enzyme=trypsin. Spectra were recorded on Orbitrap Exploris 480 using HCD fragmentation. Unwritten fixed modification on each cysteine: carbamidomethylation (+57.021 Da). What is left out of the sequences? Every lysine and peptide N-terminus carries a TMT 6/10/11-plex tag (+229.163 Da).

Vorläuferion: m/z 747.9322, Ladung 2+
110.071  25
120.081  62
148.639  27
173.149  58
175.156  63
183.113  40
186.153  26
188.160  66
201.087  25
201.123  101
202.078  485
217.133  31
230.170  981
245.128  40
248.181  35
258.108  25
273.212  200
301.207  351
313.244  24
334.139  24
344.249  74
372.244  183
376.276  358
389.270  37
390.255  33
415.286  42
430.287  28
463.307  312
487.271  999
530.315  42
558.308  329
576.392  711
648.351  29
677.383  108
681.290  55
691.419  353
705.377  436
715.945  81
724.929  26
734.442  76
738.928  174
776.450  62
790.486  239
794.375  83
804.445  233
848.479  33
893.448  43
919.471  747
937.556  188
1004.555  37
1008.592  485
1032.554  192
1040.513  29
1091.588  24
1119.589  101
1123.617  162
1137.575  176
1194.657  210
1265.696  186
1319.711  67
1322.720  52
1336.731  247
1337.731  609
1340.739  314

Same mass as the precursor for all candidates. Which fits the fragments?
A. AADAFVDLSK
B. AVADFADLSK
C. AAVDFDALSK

AADAFVDLSK, candidate A.

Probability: 99%
Assigned peaks: 487.271 b3; 230.170 whole tag; 919.471 b7; 576.392 y3; 1008.592 y7; 705.377 b5; 376.276 y1; 691.419 y4; 301.207 b1; 558.308 b4; 463.307 y2; 790.486 y5; 804.445 b6; 1194.657 y9; 273.212 a1; 1032.554 b8; 937.556 y6; 372.244 b2; 738.928 precursor-H2O^2; 1123.617 y8; 677.383 a5; 201.123 internal-LS; 1119.589 b9; 344.249 a2; 120.081 immonium F; 776.450 a6; 530.315 a4; 183.113 internal-LS-H2O; 1004.555 a8; 258.108 internal-ADA; 334.139 internal-DAF; 1091.588 a9